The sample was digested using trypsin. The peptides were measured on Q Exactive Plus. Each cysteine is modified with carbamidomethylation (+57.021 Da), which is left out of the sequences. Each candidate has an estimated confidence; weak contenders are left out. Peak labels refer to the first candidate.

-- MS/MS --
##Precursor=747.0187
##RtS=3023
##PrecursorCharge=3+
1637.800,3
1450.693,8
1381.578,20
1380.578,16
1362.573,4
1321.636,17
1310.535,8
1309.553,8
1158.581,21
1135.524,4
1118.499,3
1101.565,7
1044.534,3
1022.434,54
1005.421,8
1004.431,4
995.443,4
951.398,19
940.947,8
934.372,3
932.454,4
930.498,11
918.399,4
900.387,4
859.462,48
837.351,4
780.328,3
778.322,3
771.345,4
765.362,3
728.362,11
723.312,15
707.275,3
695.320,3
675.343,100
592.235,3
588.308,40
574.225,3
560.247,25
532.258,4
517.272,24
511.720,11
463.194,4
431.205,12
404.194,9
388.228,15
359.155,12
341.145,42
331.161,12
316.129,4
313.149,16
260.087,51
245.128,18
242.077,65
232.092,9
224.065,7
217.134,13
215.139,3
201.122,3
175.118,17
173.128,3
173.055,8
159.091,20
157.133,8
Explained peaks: 175.118 is y1 +R; 388.228 is y3 +NV; 517.272 is y4 +E; 588.308 is y5 +A; 675.343 is y6 +S; 859.462 is y8 +IA; 930.498 is y9 +A; 1044.534 is y10 +N; 1101.565 is y11 +G; 1158.581 is y12 +G; 1321.636 is y13 +Y; 1450.693 is y14 +E; 940.947 is y17(2+) +PFW; 173.055 is b2 +DG; 260.087 is b3 +S; 359.155 is b4 +V; 918.399 is b8; 1309.553 is b12; 1380.578 is b13 +A; 728.362 is y7-H2O; 242.077 is b3-H2O; 341.145 is b4-H2O; 771.345 is b7-H2O; 900.387 is b8-H2O; 1362.573 is b13-H2O; 232.092 is a3; 331.161 is a4; 217.134 is internal PF-CO; 245.128 is internal PF; 316.129 is internal WE; 431.205 is internal PFW; 463.194 is internal FWE; 560.247 is internal PFWE; 723.312 is internal PFWEY; 780.328 is internal PFWEYG; 159.091 is imm. W; 1381.578 is b13 iso1
Top hit: DGSVPFWEYGGNAIASAENVR
How sure: confident
Theoretical neutral mass: 2238.0342 Da
Mass error: +0.0 ppm
Cleavages seen: 15 of 20
Observed mass: 2238.034 Da
Stretches of unproven order: D1-G2, P5-W7, I14-A15, N19-V20